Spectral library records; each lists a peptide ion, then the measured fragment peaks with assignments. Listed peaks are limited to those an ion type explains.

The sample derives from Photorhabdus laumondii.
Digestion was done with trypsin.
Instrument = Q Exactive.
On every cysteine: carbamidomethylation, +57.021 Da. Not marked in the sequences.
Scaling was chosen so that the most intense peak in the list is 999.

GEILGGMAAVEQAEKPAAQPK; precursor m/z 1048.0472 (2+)
187.071 220 b2
244.166 886 y2
272.160 109 a3
300.155 835 b3
354.213 130 y3-H2O
355.197 116 y3-NH3
357.177 142 internal VEQ
368.191 147 internal PAAQ
443.262 116 y4
527.288 111 b6
611.352 999 y6
658.324 187 b7
719.388 140 y14^2+
729.360 288 b8
739.447 353 y7
800.398 294 b9
813.420 148 y16^2+
841.930 303 y17^2+
868.490 216 y8
898.474 298 y18^2+
939.527 322 y9
955.015 110 y19^2+
1039.543 131 precursor-NH3^2+
1050.564 124 y10-NH3
1067.584 285 y10
1196.628 867 y11
1295.697 642 y12
1366.735 636 y13
1437.772 604 y14
1568.815 118 y15
1625.838 200 y16
1682.859 558 y17
1795.927 108 y18
1851.931 174 b19
1852.934 251 b19 isotope
Probability: 99%

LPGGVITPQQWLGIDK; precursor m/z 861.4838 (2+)
129.102 69 y1-H2O
147.113 99 y1
155.082 57 internal PG
159.092 84 W immonium
183.149 197 a2
211.144 154 b2
212.103 180 internal PGG
262.140 219 y2
297.191 53 a4
311.172 639 internal PGGV
325.187 133 b4
354.178 66 internal PQQ
375.225 51 y3
396.261 404 a5
424.256 678 b5
432.246 311 y4
509.346 138 a6
525.304 167 internal PGGVIT
537.340 190 b6
540.259 56 internal PQQW
545.330 165 y5
620.377 110 b7-H2O
638.389 133 b7
653.343 75 internal PQQWL
731.408 163 y6
804.941 322 y15^2+
859.471 57 y7
991.560 80 b10
1084.579 999 y9
1177.635 52 b11
1185.628 654 y10
1298.711 504 y11
1397.773 58 y12
1511.823 262 y14
Probability: 99%

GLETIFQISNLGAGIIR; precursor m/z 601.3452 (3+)
143.118 457 a2
171.113 260 b2
175.120 93 y1
187.144 61 internal TI-CO
202.082 83 internal SN
213.087 59 internal ET-H2O
215.140 43 internal TI
231.098 39 internal ET
271.176 54 y2-NH3
276.134 246 internal FQ
288.202 55 y2
299.172 31 internal LGAG
300.155 62 b3
383.193 149 b4-H2O
389.219 70 internal IFQ
401.204 98 b4
458.309 281 y4
486.292 36 a5
490.267 35 internal TIFQ
496.276 125 b5-H2O
514.289 69 b5
529.347 208 y5
562.333 59 y11-H2O^2+
586.368 999 y6
643.348 35 b6-H2O
699.452 180 y7
771.410 60 b7-H2O
789.411 60 b7
813.495 180 y8
883.503 92 y9-NH3
884.489 55 b8-H2O
900.528 368 y9
996.589 59 y10-NH3
1013.610 195 y10
1141.669 48 y11
Probability: 99%

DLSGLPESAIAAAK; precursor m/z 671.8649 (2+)
129.103 37 y1-H2O
147.113 38 y1
201.124 440 a2
218.150 27 y2
227.102 45 internal PE
229.119 259 b2
258.145 51 internal LSG
289.187 36 y3
298.141 46 b3-H2O
314.135 30 internal PES
316.151 48 b3
355.161 295 b4-H2O
360.224 93 y4
373.172 287 b4
385.172 54 internal PESA
429.240 215 y9^2+
458.261 145 a5
468.247 35 b5-H2O
473.308 35 y5
486.256 81 b5
498.256 45 internal PESAI
569.294 60 internal PESAIA
631.378 72 y7
760.421 37 y8
857.473 999 y9
970.563 29 y10
1027.579 76 y11
1114.612 102 y12
Probability: 99%

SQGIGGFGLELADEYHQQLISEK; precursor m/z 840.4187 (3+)
199.072 130 b2-NH3
216.098 879 b2
256.093 148 b3-NH3
273.120 999 b3
358.212 403 a4
363.188 490 y3
386.203 95 b4
476.272 159 y4
589.357 102 y5
717.418 114 y6
787.398 127 y13^2+
845.475 144 y7
851.920 143 y14^2+
936.971 292 y16^2+
982.533 208 y8
1010.506 105 y17^2+
1011.007 148 y17^2+ isotope
1039.019 142 y18^2+
1059.023 96 y19-NH3^2+
1067.530 598 y19^2+
1145.594 129 y9
1152.580 282 y21^2+
1274.640 122 y10
1389.667 242 y11
1460.704 307 y12
1573.791 184 y13
1702.833 130 y14
Probability: 99%